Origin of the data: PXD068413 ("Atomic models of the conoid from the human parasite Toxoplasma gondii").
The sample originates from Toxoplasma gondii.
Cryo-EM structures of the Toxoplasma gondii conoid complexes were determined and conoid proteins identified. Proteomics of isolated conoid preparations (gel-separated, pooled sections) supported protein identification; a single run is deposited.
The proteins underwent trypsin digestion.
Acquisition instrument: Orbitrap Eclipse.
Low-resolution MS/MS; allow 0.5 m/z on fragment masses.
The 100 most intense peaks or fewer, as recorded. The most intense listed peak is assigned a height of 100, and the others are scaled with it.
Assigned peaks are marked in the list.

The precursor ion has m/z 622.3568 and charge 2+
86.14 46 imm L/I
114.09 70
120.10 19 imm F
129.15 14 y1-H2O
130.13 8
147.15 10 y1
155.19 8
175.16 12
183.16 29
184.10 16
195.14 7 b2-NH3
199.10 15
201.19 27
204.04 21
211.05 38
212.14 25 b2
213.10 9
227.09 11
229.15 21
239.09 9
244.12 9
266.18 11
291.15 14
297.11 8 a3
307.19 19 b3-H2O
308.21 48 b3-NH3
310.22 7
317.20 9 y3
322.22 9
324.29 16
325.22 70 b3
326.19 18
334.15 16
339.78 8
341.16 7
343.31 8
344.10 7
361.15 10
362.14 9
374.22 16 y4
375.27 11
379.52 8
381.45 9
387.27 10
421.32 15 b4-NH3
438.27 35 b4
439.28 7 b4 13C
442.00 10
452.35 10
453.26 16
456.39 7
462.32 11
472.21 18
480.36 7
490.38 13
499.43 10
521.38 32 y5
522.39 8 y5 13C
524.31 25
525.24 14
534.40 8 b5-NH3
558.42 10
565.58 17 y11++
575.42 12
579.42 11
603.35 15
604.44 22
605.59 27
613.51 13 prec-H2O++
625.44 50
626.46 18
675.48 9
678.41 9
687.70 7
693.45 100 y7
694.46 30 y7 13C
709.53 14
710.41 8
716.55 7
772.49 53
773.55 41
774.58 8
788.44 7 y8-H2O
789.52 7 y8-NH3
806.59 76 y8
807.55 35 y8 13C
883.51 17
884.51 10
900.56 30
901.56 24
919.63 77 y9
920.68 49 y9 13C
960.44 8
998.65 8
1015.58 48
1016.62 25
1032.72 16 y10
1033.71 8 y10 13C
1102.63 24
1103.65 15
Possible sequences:
1. NPILLGDFGIGK (confidence 0.99)
Monoisotopic mass: 1242.6972 Da | Explained intensity: 42% | Bonds covered: 9 of 11 | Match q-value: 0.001 | Taxon: Toxoplasma gondii | Observed mass: 1242.699 Da | Order not fixed by the main ion series: G6-D7, I10-G11